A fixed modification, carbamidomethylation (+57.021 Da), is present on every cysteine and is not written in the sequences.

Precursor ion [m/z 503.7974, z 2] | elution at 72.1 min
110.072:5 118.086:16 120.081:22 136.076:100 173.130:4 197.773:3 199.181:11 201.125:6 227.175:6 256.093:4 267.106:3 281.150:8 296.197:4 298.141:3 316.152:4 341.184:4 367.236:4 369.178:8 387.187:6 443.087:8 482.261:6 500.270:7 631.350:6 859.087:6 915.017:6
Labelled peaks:
m/z 118.086: y1
m/z 281.150: y2
m/z 227.175: b2
m/z 500.270: b5
m/z 482.261: b5-H2O
m/z 199.181: a2
m/z 173.130: SI-CO internal
m/z 201.125: SI internal
m/z 298.141: DSI-H2O internal
m/z 316.152: DSI internal
m/z 387.187: LADS internal
m/z 136.076: imm. Y
Candidate: ILADSIIYV
Match probability: 99%
Mods: none | Chemical formula: C48H79N9O14 | Calculated monoisotopic mass: 1005.5746 Da | Precursor error: +5.6 ppm | Intensity explained: 68% | Bond coverage: 4 of 8 | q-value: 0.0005 | Residues whose order the peaks leave open: A3-S5

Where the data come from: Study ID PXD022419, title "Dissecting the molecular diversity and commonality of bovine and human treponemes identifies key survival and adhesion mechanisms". The digestion used trypsin. Instrument used: Q Exactive.